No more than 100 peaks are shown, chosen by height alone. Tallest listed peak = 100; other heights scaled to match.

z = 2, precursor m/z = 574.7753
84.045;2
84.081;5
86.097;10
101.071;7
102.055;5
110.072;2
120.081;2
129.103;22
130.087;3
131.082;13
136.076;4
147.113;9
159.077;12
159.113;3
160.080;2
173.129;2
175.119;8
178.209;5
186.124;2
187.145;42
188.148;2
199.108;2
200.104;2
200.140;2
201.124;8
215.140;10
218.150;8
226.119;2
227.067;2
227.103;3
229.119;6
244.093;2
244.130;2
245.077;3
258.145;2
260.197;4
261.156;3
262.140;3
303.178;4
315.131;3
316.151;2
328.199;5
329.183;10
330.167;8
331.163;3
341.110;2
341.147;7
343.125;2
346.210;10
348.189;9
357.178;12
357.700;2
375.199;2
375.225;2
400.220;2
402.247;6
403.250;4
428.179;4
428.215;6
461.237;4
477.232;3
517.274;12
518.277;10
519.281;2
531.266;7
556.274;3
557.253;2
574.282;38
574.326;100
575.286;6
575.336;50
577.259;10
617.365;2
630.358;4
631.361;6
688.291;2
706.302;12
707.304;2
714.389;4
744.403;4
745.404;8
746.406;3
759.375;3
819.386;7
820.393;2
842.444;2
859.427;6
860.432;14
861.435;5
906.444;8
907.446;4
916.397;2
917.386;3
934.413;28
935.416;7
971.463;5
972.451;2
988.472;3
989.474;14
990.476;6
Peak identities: 84.045 immonium E-H2O; 84.081 immonium K-NH3; 86.097 immonium L/I; 102.055 immonium E; 129.103 y1-H2O+; 130.087 y1-NH3+; 147.113 y1+; 187.145 a2+; 188.148 a2+ M+1; 215.140 b2+; 244.130 y2-NH3+; 261.156 y2+; 330.167 b3+; 375.199 y3+; 577.259 y5+; 688.291 y6-H2O+; 706.302 y6+; 707.304 y6+ M+1; 819.386 y7+; 820.393 y7+ M+1; 916.397 y8-H2O+; 917.386 y8-NH3+; 934.413 y8+; 935.416 y8+ M+1
Suggested sequence: TLDIESN[+0.9840]NNK (likely); else TLDIESNN[+0.9840]NK (unlikely); else TLDIESNNN[+0.9840]K (unlikely)
Observed mass: 1147.536 Da

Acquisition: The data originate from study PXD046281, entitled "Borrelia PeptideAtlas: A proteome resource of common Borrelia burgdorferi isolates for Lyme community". The material is from Borreliella burgdorferi. The sample: run type: fraction series; strain: B31-5A4; extract: total proteome, high pH reversed-phase fractionation; fraction: fraction 5.